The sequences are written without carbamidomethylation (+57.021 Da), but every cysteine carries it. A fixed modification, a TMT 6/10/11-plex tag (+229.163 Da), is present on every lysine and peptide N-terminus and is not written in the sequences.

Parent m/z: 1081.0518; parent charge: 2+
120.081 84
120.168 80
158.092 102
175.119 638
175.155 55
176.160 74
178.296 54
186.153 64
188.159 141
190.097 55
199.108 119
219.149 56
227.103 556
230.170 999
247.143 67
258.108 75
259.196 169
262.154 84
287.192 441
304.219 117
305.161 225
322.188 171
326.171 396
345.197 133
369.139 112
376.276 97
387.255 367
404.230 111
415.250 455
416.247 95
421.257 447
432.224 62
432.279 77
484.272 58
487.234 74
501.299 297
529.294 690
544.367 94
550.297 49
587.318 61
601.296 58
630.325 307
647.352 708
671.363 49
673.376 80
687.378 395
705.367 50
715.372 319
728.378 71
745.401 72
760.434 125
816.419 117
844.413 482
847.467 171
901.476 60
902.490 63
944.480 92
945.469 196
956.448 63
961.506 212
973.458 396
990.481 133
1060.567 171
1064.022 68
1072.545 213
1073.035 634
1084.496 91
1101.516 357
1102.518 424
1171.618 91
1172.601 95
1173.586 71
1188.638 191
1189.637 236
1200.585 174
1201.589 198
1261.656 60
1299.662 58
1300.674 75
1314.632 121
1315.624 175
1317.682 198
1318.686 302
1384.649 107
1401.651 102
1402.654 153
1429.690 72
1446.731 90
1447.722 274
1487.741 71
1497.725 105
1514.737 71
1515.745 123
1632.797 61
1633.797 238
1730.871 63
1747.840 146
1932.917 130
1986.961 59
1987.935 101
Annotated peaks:
175.12	y1
322.19	y2
421.26	y3
550.30	y4
647.35	y5
760.43	y6
847.47	y7
961.51	y8
1060.57	y9
1188.64	y10
1317.68	y11
1446.73	y12
1632.80	y13
287.19	b1
415.25	b2
529.29	b3
715.37	b4
844.41	b5
973.46	b6
1101.52	b7
1200.59	b8
1314.63	b9
1401.65	b10
1514.74	b11
1986.96	b15
158.09	y1-NH3
305.16	y2-NH3
404.23	y3-NH3
630.33	y5-NH3
944.48	y8-NH3
1171.62	y10-NH3
1299.66	y11-H2O
1429.69	y12-NH3
1084.50	b7-NH3
1497.73	b11-NH3
259.20	a1
387.26	a2
501.30	a3
687.38	a4
816.42	a5
945.47	a6
1072.55	precursor-NH3++
199.11	internal PE-CO
219.15	internal VF-CO
227.10	internal PE
247.14	internal VF
258.11	internal EQ
326.17	internal PEV
120.08	immonium F
230.17	cleaved tag
1102.52	b7 M+1
1189.64	y10 M+1
1201.59	b8 M+1
1300.67	y11-H2O M+1
1315.62	b9 M+1
1318.69	y11 M+1
1402.65	b10 M+1
1515.75	b11 M+1
Hits:
- GQNWEEQVNSLPEVFR (0.99)
Monoisotopic mass: 2160.0803 Da
Intensity explained: 76%
Bonds covered: 15 of 15
Measured neutral mass: 2160.089 Da
Order not fixed by the main ion series: none

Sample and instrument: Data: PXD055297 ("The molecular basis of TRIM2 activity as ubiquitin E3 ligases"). Species in the dataset: Homo sapiens and Mus musculus. Lysis, reduction/alkylation, SP3 trypsin digestion, TMT isobaric labelling, pooling, offline high pH reversed-phase fractionation; nanoLC C18 with DDA on Orbitrap Fusion Lumos, positive mode. Sample conditions: method: TMT isobaric labelling, high pH reversed-phase fractionation, nanoLC-MS/MS DDA; fraction: fraction 11. Proteins were proteolysed with trypsin. The technique used to fragment the peptides was HCD.